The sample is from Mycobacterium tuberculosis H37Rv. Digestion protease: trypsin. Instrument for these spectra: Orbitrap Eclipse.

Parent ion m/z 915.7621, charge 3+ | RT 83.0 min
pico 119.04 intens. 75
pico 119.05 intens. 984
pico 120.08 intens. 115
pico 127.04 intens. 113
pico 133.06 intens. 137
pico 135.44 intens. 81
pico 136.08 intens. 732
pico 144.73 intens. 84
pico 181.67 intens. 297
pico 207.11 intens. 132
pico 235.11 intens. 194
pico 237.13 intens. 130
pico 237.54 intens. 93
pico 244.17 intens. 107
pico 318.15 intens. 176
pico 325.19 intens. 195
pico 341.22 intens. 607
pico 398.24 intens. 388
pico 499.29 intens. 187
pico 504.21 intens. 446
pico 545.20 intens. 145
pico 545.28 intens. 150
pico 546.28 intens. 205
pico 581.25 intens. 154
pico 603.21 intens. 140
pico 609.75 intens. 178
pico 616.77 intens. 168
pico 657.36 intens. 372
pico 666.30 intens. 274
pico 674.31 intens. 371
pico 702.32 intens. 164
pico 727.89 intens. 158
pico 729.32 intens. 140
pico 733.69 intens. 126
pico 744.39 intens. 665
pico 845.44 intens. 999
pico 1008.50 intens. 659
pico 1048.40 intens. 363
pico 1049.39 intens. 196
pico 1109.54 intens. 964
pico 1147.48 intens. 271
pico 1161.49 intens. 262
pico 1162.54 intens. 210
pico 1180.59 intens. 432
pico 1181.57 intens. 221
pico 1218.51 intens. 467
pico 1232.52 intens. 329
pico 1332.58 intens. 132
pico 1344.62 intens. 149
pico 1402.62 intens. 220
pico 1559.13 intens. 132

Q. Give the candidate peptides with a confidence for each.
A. VAPGGYEPM[Oxidation]GGDALAYATYTSGTTGPPK
Estimated confidence: 99%

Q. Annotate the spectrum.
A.
136.08: immonium Y
207.11: int(AY-CO)
235.11: int(AY)
244.17: y2
325.19: b4
341.22: y3
398.24: y4
499.29: y5
504.21: int(PGGYE)
545.28: b6
546.28: y11-H2O²⁺
657.36: y7
674.31: b7
744.39: y8
845.44: y9
1008.50: y10
1109.54: y11
1147.48: b12
1180.59: y12
1218.51: b13
1402.62: b15

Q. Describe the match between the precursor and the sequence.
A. Compared with the calculated m/z (915.7619), the error amounts to +0.2 ppm.

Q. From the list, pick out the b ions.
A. b4, b6, b7, b12, b13 and b15.